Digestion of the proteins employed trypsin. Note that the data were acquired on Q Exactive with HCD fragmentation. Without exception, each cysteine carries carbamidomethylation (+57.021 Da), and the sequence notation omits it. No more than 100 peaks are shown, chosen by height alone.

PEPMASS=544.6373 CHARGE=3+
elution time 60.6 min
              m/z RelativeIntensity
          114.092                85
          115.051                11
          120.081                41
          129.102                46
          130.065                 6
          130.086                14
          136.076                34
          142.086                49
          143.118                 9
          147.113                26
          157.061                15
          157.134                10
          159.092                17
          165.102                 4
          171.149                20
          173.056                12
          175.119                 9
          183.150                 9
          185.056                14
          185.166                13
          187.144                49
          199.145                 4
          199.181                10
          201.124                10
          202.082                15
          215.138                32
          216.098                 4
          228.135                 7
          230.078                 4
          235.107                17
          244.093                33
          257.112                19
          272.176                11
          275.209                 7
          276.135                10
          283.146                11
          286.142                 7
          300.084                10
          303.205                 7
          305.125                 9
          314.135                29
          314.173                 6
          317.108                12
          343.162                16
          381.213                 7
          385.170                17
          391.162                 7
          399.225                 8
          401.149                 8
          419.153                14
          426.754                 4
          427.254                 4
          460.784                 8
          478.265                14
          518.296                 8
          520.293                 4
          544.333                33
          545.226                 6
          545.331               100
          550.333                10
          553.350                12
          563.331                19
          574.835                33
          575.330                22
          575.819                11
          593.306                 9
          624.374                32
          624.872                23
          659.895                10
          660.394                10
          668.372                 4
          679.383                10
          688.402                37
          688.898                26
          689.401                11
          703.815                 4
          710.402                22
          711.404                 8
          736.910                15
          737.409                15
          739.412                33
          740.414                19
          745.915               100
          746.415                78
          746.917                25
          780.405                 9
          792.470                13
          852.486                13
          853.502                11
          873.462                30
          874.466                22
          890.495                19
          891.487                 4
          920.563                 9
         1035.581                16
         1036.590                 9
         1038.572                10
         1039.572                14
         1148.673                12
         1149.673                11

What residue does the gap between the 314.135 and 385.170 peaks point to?
Observed difference: 71.035. Matching residue: alanine (A). Residue mass: 71.037.

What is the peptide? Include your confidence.
[Acetyl]-VDGAVLDKLEAGFKK (99%)

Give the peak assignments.
| m/z | ion |
|---|---|
| 114.09 | a1 |
| 120.08 | imm. F |
| 129.10 | y1-18 |
| 130.09 | y1-17 |
| 142.09 | b1 |
| 147.11 | y1 |
| 173.06 | internal-DG |
| 228.14 | internal-GAV |
| 244.09 | internal-DGA |
| 257.11 | b2 |
| 275.21 | y2 |
| 276.14 | internal-AGF |
| 286.14 | a3 |
| 314.14 | b3 |
| 314.17 | internal-LEA |
| 343.16 | internal-DGAV |
| 385.17 | b4 |
| 399.23 | internal-AVLD |
| 460.78 | y8^2 |
| 518.30 | y9^2 |
| 550.33 | y5 |
| 574.84 | y10^2 |
| 624.37 | y11^2 |
| 624.87 | y11^2 isotope |
| 659.90 | y12^2 |
| 660.39 | y12^2 isotope |
| 679.38 | y6 |
| 688.40 | y13^2 |
| 736.91 | y14-18^2 |
| 737.41 | y14-18^2 isotope |
| 745.92 | y14^2 |
| 746.42 | y14^2 isotope |
| 746.92 | y14^2 2nd isotope |
| 792.47 | y7 |
| 920.56 | y8 |
| 1035.58 | y9 |
| 1036.59 | y9 isotope |
| 1148.67 | y10 |
| 1149.67 | y10 isotope |